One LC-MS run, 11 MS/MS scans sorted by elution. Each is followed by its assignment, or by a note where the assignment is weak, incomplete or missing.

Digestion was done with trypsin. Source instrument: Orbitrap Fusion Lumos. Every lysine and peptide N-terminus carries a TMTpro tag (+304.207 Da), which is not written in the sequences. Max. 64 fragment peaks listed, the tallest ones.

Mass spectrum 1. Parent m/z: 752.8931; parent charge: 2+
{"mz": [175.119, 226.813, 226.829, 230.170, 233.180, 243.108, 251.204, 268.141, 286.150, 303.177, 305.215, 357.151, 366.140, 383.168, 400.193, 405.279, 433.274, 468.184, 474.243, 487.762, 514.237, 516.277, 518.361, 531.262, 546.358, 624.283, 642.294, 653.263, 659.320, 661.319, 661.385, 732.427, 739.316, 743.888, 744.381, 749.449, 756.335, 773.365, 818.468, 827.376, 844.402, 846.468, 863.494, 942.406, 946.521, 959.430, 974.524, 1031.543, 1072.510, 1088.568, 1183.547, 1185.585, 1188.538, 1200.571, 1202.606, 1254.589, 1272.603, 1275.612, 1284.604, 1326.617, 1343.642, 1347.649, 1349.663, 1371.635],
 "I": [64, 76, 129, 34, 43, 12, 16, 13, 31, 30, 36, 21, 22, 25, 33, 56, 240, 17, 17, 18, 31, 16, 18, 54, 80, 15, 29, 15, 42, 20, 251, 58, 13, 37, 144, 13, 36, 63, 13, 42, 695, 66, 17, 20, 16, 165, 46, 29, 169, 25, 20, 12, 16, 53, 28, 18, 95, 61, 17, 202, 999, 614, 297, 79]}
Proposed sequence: QIDANQGGNQR
P(correct): 99%
Not ruled out: n/a
Explained intensity: 47% | Neutral mass: 1503.772 Da
Fragment assignments: y1 = 175.12 | int. NQ = 243.11 | y2-NH3 = 286.15 | y2 = 303.18 | cleaved tag = 305.22 | int. NQGG = 357.15 | y3-NH3 = 400.19 | a1 = 405.28 | b1 = 433.27 | y4 = 474.24 | y5-NH3 = 514.24 | a2 = 518.36 | y5 = 531.26 | b2 = 546.36 | y6-NH3 = 642.29 | y6 = 659.32 | b3 = 661.39 | b4 = 732.43 | p-H2O++ = 743.89 | p-NH3++ = 744.38 | y7-NH3 = 756.34 | y7 = 773.37 | a5 = 818.47 | y8-NH3 = 827.38 | y8 = 844.40 | b5 = 846.47 | y9-NH3 = 942.41 | y9 = 959.43 | b6 = 974.52 | b7 = 1031.54 | y10 = 1072.51 | b8 = 1088.57 | b9-NH3 = 1185.59 | b9 = 1202.61

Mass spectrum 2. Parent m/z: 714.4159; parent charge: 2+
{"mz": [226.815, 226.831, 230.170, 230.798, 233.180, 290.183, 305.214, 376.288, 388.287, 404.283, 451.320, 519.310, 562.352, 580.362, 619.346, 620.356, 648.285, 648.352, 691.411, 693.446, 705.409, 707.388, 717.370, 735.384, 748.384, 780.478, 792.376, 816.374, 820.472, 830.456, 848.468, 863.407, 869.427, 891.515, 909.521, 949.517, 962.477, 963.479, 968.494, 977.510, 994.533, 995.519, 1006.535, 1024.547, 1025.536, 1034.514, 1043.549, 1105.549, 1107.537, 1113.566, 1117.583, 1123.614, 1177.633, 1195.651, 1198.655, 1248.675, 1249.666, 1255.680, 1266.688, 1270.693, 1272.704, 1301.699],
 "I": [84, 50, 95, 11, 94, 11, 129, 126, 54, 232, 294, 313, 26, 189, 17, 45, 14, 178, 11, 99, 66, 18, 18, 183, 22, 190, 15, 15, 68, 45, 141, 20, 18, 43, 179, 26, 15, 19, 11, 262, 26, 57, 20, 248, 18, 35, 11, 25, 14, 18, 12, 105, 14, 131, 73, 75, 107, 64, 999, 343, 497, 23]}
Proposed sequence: VDESLEK
P(correct): 99%
Not ruled out: n/a
Explained intensity: 49% | Neutral mass: 1426.817 Da
Fragment assignments: cleaved tag = 305.21 | a1 = 376.29 | b1 = 404.28 | y1 = 451.32 | b2 = 519.31 | y2-H2O = 562.35 | y2 = 580.36 | a3 = 620.36 | b3 = 648.35 | y3 = 693.45 | p-H2O++ = 705.41 | a4 = 707.39 | b4-H2O = 717.37 | b4 = 735.38 | y4 = 780.48 | a5 = 820.47 | b5-H2O = 830.46 | b5 = 848.47 | y5-H2O = 891.52 | y5 = 909.52 | a6 = 949.52 | b6 = 977.51 | y6-H2O = 1006.54 | y6 = 1024.55

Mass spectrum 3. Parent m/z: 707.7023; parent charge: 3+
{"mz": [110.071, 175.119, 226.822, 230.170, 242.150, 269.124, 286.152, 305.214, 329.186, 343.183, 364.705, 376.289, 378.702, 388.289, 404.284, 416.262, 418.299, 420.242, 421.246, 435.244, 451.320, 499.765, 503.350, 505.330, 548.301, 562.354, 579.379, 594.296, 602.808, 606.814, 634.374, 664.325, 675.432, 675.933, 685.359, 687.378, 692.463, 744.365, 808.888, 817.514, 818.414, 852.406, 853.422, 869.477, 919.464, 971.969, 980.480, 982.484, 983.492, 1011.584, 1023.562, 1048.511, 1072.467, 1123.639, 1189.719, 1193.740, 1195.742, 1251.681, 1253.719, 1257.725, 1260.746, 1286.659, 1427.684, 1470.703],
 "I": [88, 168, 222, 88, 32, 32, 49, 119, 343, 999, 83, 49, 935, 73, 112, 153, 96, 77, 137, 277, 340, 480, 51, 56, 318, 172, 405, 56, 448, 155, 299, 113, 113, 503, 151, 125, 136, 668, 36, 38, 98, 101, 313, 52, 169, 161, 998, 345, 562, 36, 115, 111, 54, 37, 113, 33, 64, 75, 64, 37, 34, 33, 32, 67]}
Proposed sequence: LSEPADRETMAAELQR
P(correct): 99%
Not ruled out: n/a
Explained intensity: 25% | Neutral mass: 2120.085 Da
Fragment assignments: y1 = 175.12 | y2-NH3 = 286.15 | cleaved tag = 305.21 | y3 = 416.26 | b1 = 418.30 | b2 = 505.33 | y10-NH3++ = 594.30 | y10++ = 602.81 | b3 = 634.37 | y6 = 687.38 | y13++ = 744.37 | y14++ = 808.89 | y7 = 818.41 | y15++ = 852.41 | b13++ = 853.42 | y8 = 919.46 | y9 = 1048.51 | b9-NH3 = 1286.66 | y13-NH3 = 1470.70
Further peaks fit a co-eluting peptide: DAGHAIEVDDTIQK (3+), giving y1 = 451.32 | b3 = 548.30 | y2 = 579.38 | b4 = 685.36 | y3 = 692.46 | b6 = 869.48 | y6 = 1023.56 | y8 = 1251.68

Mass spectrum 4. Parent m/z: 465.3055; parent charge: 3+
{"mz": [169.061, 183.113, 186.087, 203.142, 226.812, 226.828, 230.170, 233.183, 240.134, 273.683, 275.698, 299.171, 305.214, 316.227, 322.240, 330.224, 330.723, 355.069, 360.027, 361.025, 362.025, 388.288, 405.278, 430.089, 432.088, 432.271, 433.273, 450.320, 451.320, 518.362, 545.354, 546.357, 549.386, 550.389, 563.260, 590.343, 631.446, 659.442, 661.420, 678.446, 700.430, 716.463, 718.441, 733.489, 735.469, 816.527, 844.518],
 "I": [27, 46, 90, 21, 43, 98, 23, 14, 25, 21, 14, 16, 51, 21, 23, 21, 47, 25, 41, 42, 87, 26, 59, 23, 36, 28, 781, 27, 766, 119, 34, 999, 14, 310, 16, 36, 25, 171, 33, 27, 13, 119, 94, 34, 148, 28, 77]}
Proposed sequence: QLIGQVK
P(correct): 70%
Not ruled out: QILGQVK (30%)
Neutral mass: 1392.895 Da
Fragment assignments for the leading candidate: int. GQ = 186.09 | y2++ = 275.70 | int. IGQ = 299.17 | cleaved tag = 305.21 | a1 = 405.28 | b1 = 433.27 | y1 = 451.32 | a2 = 518.36 | b2 = 546.36 | y2 = 550.39 | a3 = 631.45 | b3 = 659.44 | y3-NH3 = 661.42 | y3 = 678.45 | b4 = 716.46 | y4-NH3 = 718.44 | y4 = 735.47 | a5 = 816.53 | b5 = 844.52

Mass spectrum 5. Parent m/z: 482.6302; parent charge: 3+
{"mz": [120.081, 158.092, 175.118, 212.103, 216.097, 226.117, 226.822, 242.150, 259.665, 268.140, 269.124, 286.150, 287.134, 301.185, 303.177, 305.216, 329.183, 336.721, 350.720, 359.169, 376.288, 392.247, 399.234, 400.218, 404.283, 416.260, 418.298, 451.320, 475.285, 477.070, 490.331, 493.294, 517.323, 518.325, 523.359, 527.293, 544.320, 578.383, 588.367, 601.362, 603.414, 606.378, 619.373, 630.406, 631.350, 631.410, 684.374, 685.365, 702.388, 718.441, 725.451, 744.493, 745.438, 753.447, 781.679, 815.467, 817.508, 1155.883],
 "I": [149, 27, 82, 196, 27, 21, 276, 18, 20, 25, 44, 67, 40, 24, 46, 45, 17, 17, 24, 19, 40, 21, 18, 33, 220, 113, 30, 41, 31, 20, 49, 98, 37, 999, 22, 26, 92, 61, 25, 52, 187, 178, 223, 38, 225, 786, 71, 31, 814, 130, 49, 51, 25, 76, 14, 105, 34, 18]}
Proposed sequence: VNLIASQIQR
P(correct): 99%
Not ruled out: n/a
Explained intensity: 68% | Neutral mass: 1444.869 Da
Fragment assignments: y1-NH3 = 158.09 | y1 = 175.12 | int. SQ = 216.10 | int. QI = 242.15 | int. ASQ-H2O = 269.12 | y2-NH3 = 286.15 | int. ASQ = 287.13 | y2 = 303.18 | cleaved tag = 305.22 | int. SQI = 329.18 | a1 = 376.29 | y3-NH3 = 399.23 | int. IASQ = 400.22 | b1 = 404.28 | y3 = 416.26 | a2 = 490.33 | b2 = 518.33 | y4-NH3 = 527.29 | y4 = 544.32 | a3 = 603.41 | y5 = 631.35 | b3 = 631.41 | y6-H2O = 684.37 | y6-NH3 = 685.37 | y6 = 702.39 | b4 = 744.49 | y7 = 815.47

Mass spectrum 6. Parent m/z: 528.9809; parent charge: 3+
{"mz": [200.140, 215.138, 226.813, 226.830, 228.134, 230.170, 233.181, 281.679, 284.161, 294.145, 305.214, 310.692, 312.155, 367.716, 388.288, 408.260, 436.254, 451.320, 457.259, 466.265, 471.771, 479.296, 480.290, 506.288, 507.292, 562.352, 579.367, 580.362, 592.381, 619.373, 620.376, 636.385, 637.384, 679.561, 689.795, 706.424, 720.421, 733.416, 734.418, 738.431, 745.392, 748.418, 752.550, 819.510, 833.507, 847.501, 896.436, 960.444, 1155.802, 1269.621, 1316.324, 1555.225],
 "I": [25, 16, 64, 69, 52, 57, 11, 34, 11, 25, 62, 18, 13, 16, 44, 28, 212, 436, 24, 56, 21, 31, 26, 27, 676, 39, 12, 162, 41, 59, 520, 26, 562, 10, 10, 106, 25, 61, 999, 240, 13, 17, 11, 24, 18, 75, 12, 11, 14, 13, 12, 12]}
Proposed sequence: MALNLTGEK
P(correct): 99%
Not ruled out: n/a
Explained intensity: 86% | Neutral mass: 1583.921 Da
Fragment assignments: int. LN-CO = 200.14 | int. LT = 215.14 | int. LN = 228.13 | y2-H2O++ = 281.68 | cleaved tag = 305.21 | a1 = 408.26 | b1 = 436.25 | y1 = 451.32 | a2 = 479.30 | b2 = 507.29 | y2-H2O = 562.35 | y2 = 580.36 | a3 = 592.38 | y3-H2O = 619.37 | b3 = 620.38 | y3 = 637.38 | a4 = 706.42 | y4-H2O = 720.42 | b4 = 734.42 | y4 = 738.43 | a5 = 819.51 | y5-H2O = 833.51 | b5 = 847.50

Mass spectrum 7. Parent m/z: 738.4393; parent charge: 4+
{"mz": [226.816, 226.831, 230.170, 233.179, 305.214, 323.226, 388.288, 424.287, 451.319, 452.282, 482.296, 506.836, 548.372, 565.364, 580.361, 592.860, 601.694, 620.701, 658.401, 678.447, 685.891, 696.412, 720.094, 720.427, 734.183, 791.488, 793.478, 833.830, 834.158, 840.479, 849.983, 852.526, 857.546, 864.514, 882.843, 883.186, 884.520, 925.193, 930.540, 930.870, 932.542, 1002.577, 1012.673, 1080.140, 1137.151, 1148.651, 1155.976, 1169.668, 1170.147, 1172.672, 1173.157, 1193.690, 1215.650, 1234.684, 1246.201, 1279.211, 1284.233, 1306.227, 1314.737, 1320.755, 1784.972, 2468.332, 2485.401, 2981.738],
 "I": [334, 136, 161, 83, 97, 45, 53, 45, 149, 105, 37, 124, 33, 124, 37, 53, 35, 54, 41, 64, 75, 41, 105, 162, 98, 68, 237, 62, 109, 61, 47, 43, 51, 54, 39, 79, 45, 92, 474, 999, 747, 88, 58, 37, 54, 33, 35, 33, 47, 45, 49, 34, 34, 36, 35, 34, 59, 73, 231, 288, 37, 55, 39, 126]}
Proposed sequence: FLLDANLGKGEGDKEK
P(correct): 99%
Not ruled out: n/a
Explained intensity: 36% | Neutral mass: 2949.728 Da
Fragment assignments: cleaved tag = 305.21 | a1 = 424.29 | y1 = 451.32 | b1 = 452.28 | y3++ = 506.84 | b2 = 565.36 | y2 = 580.36 | y5++ = 592.86 | y8+++ = 601.69 | y9+++ = 620.70 | y10+++ = 658.40 | b3 = 678.45 | y7++ = 685.89 | y11+++ = 696.41 | y12+++ = 720.09 | y12+++ M+1 = 720.43 | p-NH3++++ = 734.18 | b4 = 793.48 | y15+++ = 833.83 | b15+++ = 834.16 | b5 = 864.51 | y9++ = 930.54 | y3 = 1012.67 | y13++ = 1137.15 | b8 = 1148.65 | y14++ = 1193.69

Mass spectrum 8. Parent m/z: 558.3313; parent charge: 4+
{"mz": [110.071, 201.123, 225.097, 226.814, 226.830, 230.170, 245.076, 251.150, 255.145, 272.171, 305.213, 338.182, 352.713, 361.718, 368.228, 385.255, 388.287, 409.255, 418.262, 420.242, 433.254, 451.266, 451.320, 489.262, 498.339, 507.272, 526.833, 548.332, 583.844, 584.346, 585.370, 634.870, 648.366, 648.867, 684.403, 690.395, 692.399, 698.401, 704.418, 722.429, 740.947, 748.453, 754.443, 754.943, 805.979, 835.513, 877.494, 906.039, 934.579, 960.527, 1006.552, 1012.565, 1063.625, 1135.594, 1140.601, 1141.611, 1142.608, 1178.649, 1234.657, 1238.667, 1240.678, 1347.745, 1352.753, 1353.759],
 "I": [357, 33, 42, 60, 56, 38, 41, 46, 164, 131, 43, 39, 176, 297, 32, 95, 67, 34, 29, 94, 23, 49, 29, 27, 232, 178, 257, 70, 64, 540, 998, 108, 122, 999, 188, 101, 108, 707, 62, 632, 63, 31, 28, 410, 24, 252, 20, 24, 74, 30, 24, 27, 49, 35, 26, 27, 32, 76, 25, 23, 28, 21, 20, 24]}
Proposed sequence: DSLKDEVLHSLLPR
P(correct): 99%
Not ruled out: n/a
Explained intensity: 84% | Neutral mass: 2229.296 Da
Fragment assignments: H immonium = 110.07 | int. SL = 201.12 | int. HS = 225.10 | int. DE = 245.08 | int. LH = 251.15 | y2-NH3 = 255.15 | y2 = 272.17 | cleaved tag = 305.21 | int. LHS = 338.18 | y6-H2O++ = 352.71 | y6++ = 361.72 | y3-NH3 = 368.23 | y3 = 385.26 | y7-H2O++ = 409.26 | y7++ = 418.26 | b1 = 420.24 | int. LHSL = 451.27 | b2-H2O = 489.26 | y4 = 498.34 | b2 = 507.27 | b4++ = 526.83 | int. KD = 548.33 | b5++ = 584.35 | y5 = 585.37 | b6++ = 648.87 | b7++ = 698.40 | y6-H2O = 704.42 | y6 = 722.43 | int. SLKD = 748.45 | b8++ = 754.94 | y11++ = 805.98 | y7 = 835.51 | y13++ = 906.04 | y8 = 934.58 | y9 = 1063.63 | y10 = 1178.65

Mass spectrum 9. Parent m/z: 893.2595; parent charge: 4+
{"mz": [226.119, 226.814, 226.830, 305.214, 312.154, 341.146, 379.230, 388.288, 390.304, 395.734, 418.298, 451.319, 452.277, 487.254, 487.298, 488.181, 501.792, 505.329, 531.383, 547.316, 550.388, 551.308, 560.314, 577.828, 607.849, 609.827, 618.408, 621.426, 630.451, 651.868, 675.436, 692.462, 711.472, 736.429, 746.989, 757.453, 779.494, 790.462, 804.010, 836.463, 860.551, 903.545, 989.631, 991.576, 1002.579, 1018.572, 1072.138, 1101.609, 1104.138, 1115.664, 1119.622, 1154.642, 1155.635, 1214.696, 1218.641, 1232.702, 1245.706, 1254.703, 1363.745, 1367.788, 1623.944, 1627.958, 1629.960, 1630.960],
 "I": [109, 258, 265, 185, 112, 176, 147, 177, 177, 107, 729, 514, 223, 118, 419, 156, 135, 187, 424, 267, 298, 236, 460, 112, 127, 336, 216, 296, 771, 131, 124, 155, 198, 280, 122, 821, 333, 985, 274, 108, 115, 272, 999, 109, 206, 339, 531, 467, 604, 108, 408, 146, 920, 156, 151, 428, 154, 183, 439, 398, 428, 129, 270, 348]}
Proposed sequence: LSLGDLDTLMPQDM(+15.99)INAKPISAAVK
P(correct): 99%
Not ruled out: n/a
Explained intensity: 53% | Neutral mass: 3569.009 Da
Fragment assignments: int. PQ = 226.12 | cleaved tag = 305.21 | int. PQD = 341.15 | a1 = 390.30 | b1 = 418.30 | y1 = 451.32 | int. PQDM(+15.99) = 488.18 | b2 = 505.33 | y2 = 550.39 | b3 = 618.41 | y3 = 621.43 | b4 = 675.44 | y4 = 692.46 | y8++ = 711.47 | y15+++ = 736.43 | y9++ = 746.99 | y5 = 779.49 | b5 = 790.46 | y10++ = 804.01 | y11++ = 860.55 | b6 = 903.55 | y7 = 989.63 | y13++ = 991.58 | b7 = 1018.57 | y15-CH4SO++ = 1072.14 | b8-H2O = 1101.61 | y15++ = 1104.14 | b8 = 1119.62 | b9-H2O = 1214.70 | b9 = 1232.70 | b10 = 1363.75
Further peaks fit a co-eluting peptide: ILVPLTIEDAQIR (2+), giving y4 = 487.30 | b2 = 531.38 | b3 = 630.45 | y10 = 1155.64 | y11 = 1254.70 | y12 = 1367.79

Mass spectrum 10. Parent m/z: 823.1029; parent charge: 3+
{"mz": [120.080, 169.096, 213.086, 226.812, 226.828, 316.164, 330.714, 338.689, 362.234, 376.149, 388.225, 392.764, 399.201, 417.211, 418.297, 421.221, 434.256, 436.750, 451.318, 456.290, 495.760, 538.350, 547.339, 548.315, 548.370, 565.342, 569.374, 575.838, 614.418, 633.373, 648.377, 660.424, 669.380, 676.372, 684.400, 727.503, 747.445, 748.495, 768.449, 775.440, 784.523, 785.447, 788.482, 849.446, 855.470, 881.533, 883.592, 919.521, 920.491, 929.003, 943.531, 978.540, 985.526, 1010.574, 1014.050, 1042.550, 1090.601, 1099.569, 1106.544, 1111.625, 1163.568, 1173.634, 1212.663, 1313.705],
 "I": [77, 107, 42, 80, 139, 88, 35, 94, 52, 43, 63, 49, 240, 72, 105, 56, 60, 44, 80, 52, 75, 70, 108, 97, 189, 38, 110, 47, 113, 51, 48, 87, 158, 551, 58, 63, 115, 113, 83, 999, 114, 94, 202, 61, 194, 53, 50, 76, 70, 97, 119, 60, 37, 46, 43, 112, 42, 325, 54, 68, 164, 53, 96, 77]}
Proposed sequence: GWQVPAFTLGGEATDIVVM(+15.99)R
P(correct): 99%
Not ruled out: n/a
Explained intensity: 54% | Neutral mass: 2466.287 Da
Fragment assignments: F immonium = 120.08 | int. PAF = 316.16 | b1 = 362.23 | int. PAFT = 417.21 | y3 = 421.22 | y4-CH4SO = 456.29 | b2 = 548.32 | y5-CH4SO = 569.37 | y5 = 633.37 | a3 = 648.38 | b3 = 676.37 | y6-CH4SO = 684.40 | a4 = 747.45 | b4 = 775.44 | y7-CH4SO = 785.45 | y7 = 849.45 | b5-NH3 = 855.47 | y8 = 920.49 | b6 = 943.53 | y9-CH4SO = 985.53 | y10-CH4SO = 1042.55 | b7 = 1090.60 | y11-CH4SO = 1099.57 | y10 = 1106.54 | y11 = 1163.57 | b8-H2O = 1173.63 | y13-CH4SO = 1313.71
Further peaks fit a co-eluting peptide: IPVIGVGESTTTEIVPFLHR (3+), giving b3 = 614.42 | y5 = 669.38 | b4 = 727.50 | y6 = 768.45 | b5 = 784.52 | y7 = 881.53 | b6 = 883.59 | y8 = 1010.57 | y9 = 1111.63 | y10 = 1212.66

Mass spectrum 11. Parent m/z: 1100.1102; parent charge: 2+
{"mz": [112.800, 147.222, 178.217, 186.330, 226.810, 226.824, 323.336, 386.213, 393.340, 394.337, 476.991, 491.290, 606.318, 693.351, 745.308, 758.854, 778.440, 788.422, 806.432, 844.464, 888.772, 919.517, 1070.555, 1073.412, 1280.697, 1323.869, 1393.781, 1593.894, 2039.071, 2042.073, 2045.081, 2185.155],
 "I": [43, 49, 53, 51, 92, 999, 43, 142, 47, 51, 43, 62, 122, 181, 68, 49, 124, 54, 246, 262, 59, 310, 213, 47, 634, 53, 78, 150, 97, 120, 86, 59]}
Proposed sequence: WDSLLPLPEPYVVPGGR
P(correct): 99%
Not ruled out: n/a
Explained intensity: 55% | Neutral mass: 2198.206 Da
Fragment assignments: y4 = 386.21 | b1 = 491.29 | b2 = 606.32 | b3 = 693.35 | a4 = 778.44 | b4-H2O = 788.42 | b4 = 806.43 | y8 = 844.46 | b5 = 919.52 | y10 = 1070.56 | y12 = 1280.70 | y13 = 1393.78 | y15 = 1593.89